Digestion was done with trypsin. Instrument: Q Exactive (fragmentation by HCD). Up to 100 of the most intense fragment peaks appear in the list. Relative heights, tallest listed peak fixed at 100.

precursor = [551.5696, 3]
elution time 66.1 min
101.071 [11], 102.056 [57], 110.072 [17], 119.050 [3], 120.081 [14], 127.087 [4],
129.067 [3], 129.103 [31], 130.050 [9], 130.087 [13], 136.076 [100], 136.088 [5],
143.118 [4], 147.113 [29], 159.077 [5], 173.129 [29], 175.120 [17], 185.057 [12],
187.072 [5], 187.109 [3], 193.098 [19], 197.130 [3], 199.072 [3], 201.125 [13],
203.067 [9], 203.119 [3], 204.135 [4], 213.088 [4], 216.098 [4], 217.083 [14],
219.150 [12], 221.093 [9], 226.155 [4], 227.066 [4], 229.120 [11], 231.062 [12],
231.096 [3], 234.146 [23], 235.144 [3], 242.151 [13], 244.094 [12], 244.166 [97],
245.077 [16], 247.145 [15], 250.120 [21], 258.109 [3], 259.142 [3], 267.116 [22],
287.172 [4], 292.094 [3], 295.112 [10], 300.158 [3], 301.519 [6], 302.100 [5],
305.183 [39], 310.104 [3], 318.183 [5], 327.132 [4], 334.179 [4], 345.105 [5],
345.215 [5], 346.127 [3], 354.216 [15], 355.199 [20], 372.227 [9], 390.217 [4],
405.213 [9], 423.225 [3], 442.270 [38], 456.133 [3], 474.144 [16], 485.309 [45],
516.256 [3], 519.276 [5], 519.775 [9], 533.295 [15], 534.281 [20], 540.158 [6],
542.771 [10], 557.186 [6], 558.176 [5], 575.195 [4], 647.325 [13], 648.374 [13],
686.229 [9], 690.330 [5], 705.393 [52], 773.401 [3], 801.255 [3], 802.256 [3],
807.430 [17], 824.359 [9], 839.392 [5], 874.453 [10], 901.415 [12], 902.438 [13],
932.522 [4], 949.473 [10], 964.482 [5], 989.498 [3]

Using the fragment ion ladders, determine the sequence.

The neutral mass calculated from the precursor m/z 551.5696 and charge 3+ is 1651.687 Da.

y series (read from the C-terminus; start 19.018, water plus a proton):
y1 147.113: +128.095 = K
y2 244.166: +97.053 = P
y3 372.227: +128.061 = Q
y4 485.309: +113.082 = L/I
y5 648.374: +163.065 = Y
y6 705.393: +57.019 = G
y8 949.473: +244.080 = a gap that may be D + E, or M(+15.99) + P (this step gives no order)
Mass difference, last y ion to MH+: 703.22 = an unresolved gap

b-ion series, N-terminus onward, starting at 1.007 (a proton):
b2 231.062: +230.055 = tentatively D + D
b3 345.105: +114.043 = N
b4 474.144: +129.039 = E
b5 575.195: +101.051 = T

Given the precursor mass, the b ion at 575.195 and the y ion at 949.473 break bonds that are 129.03 apart: E

What the steps support is [gap 230.055]NETE[gap 244.080]GYLQPK; they leave the rest open. Each L may be isoleucine.

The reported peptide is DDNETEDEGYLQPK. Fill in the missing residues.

DD accounts for the 230.055 gap (calc. 230.054).
DE accounts for the 244.080 gap (calc. 244.070).
Whole peptide: calculated 1651.685 Da, measured 1651.687.

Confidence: confident, 99%
Peak annotations: 147.113 -> y1, 244.166 -> y2, 372.227 -> y3, 485.309 -> y4, 648.374 -> y5, 705.393 -> y6, 949.473 -> y8, 231.062 -> b2, 345.105 -> b3, 474.144 -> b4, 575.195 -> b5, 129.103 -> y1-H2O, 130.087 -> y1-NH3, 226.155 -> y2-H2O, 354.216 -> y3-H2O, 355.199 -> y3-NH3, 456.133 -> b4-H2O, 557.186 -> b5-H2O, 686.229 -> b6-H2O, 801.255 -> b7-H2O, 203.067 -> a2, 302.100 -> internal DEG, 334.179 -> internal GYL, 346.127 -> internal TED, 405.213 -> internal YLQ, 101.071 -> imm(Q), 102.056 -> imm(E), 136.076 -> imm(Y)